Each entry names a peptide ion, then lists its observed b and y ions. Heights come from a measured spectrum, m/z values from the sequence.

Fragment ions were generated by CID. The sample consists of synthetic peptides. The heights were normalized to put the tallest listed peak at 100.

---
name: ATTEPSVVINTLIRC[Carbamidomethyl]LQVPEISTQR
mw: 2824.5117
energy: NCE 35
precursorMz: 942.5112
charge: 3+
mz_array: [367.196,403.182,404.225,415.722,465.256,491.257,604.341,686.336,733.384,743.893,748.428,785.404,800.435,828.443,830.437,856.977,884.985,898.488,907.501,929.505,949.014,964.523,998.548,1012.531,1021.065,1047.075,1057.564,1070.599,1111.596,1113.579,1120.133,1163.649,1168.138,1170.648,1212.176,1226.663,1276.697,1326.207,1327.221,1330.678,1339.747,1495.848]
intensity_array: [2.0,2.0,1.0,3.0,2.0,3.0,2.0,2.0,2.0,8.0,5.0,3.0,6.0,4.0,52.0,3.0,3.0,5.0,5.0,12.0,2.0,7.0,29.0,1.0,4.0,1.0,10.0,15.0,2.0,2.0,3.0,4.0,3.0,2.0,100.0,2.0,5.0,2.0,7.0,2.0,2.0,1.0]
ann: ["y6^2+","b4","y3","y7^2+","y8^2+","y4","y5","b7","y6","y12^2+","b14^2+","b8","y13^2+","b15^2+","y7","y14^2+","b16^2+","b9","y15^2+","y8","b17^2+","y16^2+","b18^2+","b10","y17^2+","b19^2+","y9","y18^2+","b20^2+","b11","y19^2+","y20^2+","b21^2+","y10","y21^2+","b12","y22^2+","b24^2+","y23^2+","y11","b13","b14"]

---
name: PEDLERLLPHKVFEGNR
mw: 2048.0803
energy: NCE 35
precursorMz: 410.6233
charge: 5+
mz_array: [173.595,175.119,227.103,283.824,289.162,311.651,329.510,342.130,346.183,361.185,361.861,370.682,399.556,400.884,425.233,427.224,443.582,455.214,475.226,476.605,483.766,489.284,493.762,525.628,532.293,542.288,568.642,569.993,587.649,600.822,608.336,622.294,625.664,721.363,740.357,849.458,852.459,853.441,854.486,966.525]
intensity_array: [3.0,7.0,8.0,1.0,19.0,8.0,7.0,27.0,100.0,4.0,33.0,20.0,7.0,45.0,13.0,37.0,9.0,3.0,20.0,17.0,91.0,7.0,40.0,15.0,18.0,71.0,13.0,6.0,6.0,12.0,3.0,6.0,13.0,10.0,6.0,4.0,2.0,5.0,2.0,3.0]
ann: ["y3^2+","y1","b2","y7^3+","y2","y5^2+","y8^3+","b3","y3","y6^2+","y9^3+","b6^2+","y10^3+","b10^3+","y7^2+","b7^2+","b11^3+","b4","y4","b12^3+","b8^2+","y12^3+","y8^2+","b13^3+","b9^2+","y9^2+","b14^3+","y14^3+","b15^3+","b10^2+","y15^3+","y5","b16^3+","y6","b6","y7","b14^2+","b7","y14^2+","b8"]

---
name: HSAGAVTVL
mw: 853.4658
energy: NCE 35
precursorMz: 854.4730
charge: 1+
mz_array: [353.157,424.194,523.262,624.310,630.382,717.414,723.378]
intensity_array: [2.0,10.0,33.0,25.0,4.0,2.0,100.0]
ann: ["b4","b5","b6","b7","y7","y8","b8"]

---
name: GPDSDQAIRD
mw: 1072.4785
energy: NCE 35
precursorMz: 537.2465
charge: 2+
mz_array: [155.081,270.108,290.146,357.140,402.696,403.230,460.209,470.728,472.167,474.267,508.736,600.226,602.326,671.263,717.353,784.347,804.385,919.412]
intensity_array: [2.0,25.0,100.0,13.0,2.0,41.0,4.0,73.0,40.0,62.0,15.0,13.0,64.0,16.0,43.0,51.0,52.0,35.0]
ann: ["b2","b3","y2","b4","y7^2+","y3","y8^2+","b9^2+","b5","y4","y9^2+","b6","y5","b7","y6","b8","y7","y8"]

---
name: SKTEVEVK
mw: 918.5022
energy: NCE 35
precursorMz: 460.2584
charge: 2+
mz_array: [147.113,216.134,246.181,302.171,317.182,375.224,387.206,416.742,446.225,474.292,545.293,603.335,674.336,704.383,773.404]
intensity_array: [3.0,26.0,34.0,5.0,3.0,12.0,2.0,6.0,3.0,6.0,2.0,14.0,26.0,100.0,8.0]
ann: ["y1","b2","y2","y5^2+","b3","y3","b7^2+","y7^2+","b4","y4","b5","y5","b6","y6","b7"]

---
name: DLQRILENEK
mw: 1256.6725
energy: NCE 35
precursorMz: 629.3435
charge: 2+
mz_array: [229.118,276.155,357.177,370.227,373.208,390.198,434.748,451.259,491.769,513.278,515.288,519.241,556.291,571.830,632.325,739.446,745.409,868.489,901.510,982.532,1029.569,1111.574]
intensity_array: [2.0,6.0,3.0,2.0,18.0,35.0,2.0,2.0,1.0,33.0,9.0,22.0,8.0,100.0,8.0,63.0,13.0,87.0,8.0,31.0,4.0,49.0]
ann: ["b2","y2","b3","b6^2+","y6^2+","y3","b7^2+","y7^2+","b8^2+","b4","y8^2+","y4","b9^2+","y9^2+","y5","b6","y6","b7","y7","b8","y8","b9"]

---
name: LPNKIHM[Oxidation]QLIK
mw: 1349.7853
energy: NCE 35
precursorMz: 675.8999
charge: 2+
mz_array: [260.197,325.187,373.281,453.282,489.763,501.340,513.810,546.305,566.366,570.832,602.847,619.358,648.375,703.425,785.434,850.460,898.518,978.519,1026.613,1091.603,1140.656,1204.687]
intensity_array: [7.5,5.0,5.0,15.0,5.0,5.0,7.5,42.5,22.5,57.5,100.0,55.0,45.0,12.5,42.5,5.0,25.0,5.0,7.5,12.5,12.5,10.0]
ann: ["y2","b3","y3","b4","b8^2+","y4","y8^2+","b9^2+","b5","y9^2+","b10^2+","y10^2+","y5","b6","y6","b7","y7","b8","y8","b9","y9","b10"]

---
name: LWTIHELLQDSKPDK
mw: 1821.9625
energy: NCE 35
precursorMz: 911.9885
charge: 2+
mz_array: [262.140,300.171,359.193,401.218,409.206,447.248,487.287,503.790,514.302,522.290,574.320,586.812,625.332,651.361,655.341,689.346,711.883,732.896,762.407,780.404,781.422,817.405,838.936,855.446,893.488,930.489,1006.572,1043.573,1134.631,1172.616,1249.658,1309.675,1336.690,1422.759,1464.785,1523.806,1676.864]
intensity_array: [2.8,6.9,48.6,15.3,4.2,4.2,20.8,2.8,5.6,4.2,59.7,5.6,4.2,27.8,8.3,30.6,8.3,12.5,59.7,27.8,20.8,19.4,100.0,16.7,54.2,23.6,41.7,38.9,33.3,41.7,66.7,58.3,27.8,5.6,65.3,9.7,2.8]
ann: ["y2","b2","y3","b3","y7^2+","b7^2+","y4","b8^2+","b4","y9^2+","y5","y10^2+","b10^2+","b5","y11^2+","y6","y12^2+","b12^2+","y13^2+","b6","b13^2+","y7","b14^2+","y14^2+","b7","y8","b8","y9","b9","y10","b10","y11","b11","y12","b12","y13","b14"]

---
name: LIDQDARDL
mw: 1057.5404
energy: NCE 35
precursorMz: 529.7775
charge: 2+
mz_array: [227.175,247.129,342.202,359.180,403.230,416.693,464.230,470.261,473.235,474.267,585.288,589.294,656.325,717.353,812.426,832.380,927.453,945.464]
intensity_array: [20.0,4.0,9.0,6.0,5.0,24.0,44.0,6.0,66.0,27.0,7.0,13.0,3.0,9.0,6.0,100.0,5.0,2.0]
ann: ["b2","y2","b3","y6^2+","y3","y7^2+","b8^2+","b4","y8^2+","y4","b5","y5","b6","y6","b7","y7","b8","y8"]